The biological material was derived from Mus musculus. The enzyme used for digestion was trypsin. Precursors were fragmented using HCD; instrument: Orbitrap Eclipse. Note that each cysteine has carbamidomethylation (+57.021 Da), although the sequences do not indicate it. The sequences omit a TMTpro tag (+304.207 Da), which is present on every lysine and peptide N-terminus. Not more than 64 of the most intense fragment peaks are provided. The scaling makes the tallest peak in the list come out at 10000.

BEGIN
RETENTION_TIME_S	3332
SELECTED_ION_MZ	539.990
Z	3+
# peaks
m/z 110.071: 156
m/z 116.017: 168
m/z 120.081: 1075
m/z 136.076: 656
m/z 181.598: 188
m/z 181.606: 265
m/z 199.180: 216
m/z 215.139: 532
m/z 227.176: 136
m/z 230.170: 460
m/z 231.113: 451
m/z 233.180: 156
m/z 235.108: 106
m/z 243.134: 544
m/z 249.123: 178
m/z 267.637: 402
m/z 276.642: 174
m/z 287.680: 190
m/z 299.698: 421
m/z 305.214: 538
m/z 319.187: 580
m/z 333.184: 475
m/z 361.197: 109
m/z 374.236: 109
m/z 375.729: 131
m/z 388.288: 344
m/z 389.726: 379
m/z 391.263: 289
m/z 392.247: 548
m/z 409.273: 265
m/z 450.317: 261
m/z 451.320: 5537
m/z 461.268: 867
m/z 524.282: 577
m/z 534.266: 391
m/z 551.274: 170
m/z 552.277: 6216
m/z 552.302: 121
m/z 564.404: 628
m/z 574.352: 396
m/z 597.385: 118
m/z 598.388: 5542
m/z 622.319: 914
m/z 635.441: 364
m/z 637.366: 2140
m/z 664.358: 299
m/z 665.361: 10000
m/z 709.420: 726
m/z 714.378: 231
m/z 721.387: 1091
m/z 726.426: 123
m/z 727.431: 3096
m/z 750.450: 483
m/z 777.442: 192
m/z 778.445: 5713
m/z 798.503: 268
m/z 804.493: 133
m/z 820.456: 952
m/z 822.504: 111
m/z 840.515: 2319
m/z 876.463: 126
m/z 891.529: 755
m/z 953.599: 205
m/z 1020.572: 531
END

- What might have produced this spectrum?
  SCIILEFK
Match confidence: 0.99

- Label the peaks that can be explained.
  120.081	Imm-F
199.180	internal II-CO
215.139	internal LE-CO
227.176	internal II
243.134	internal LE
299.698	y2++
305.214	intact tag
392.247	b1+
451.320	y1+
524.282	a2+
534.266	b2-H2O+
552.277	b2+
598.388	y2+
637.366	a3+
665.361	b3+
709.420	y3-H2O+
727.431	y3+
750.450	a4+
778.445	b4+
822.504	y4-H2O+
840.515	y4+
891.529	b5+
953.599	y5+
1020.572	b6+

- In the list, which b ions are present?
  b1, b2, b3, b4, b5 and b6.

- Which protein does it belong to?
  Cleavage and polyadenylation specificity factor subunit 3 (Cpsf3, Q9QXK7), residues 26 to 33.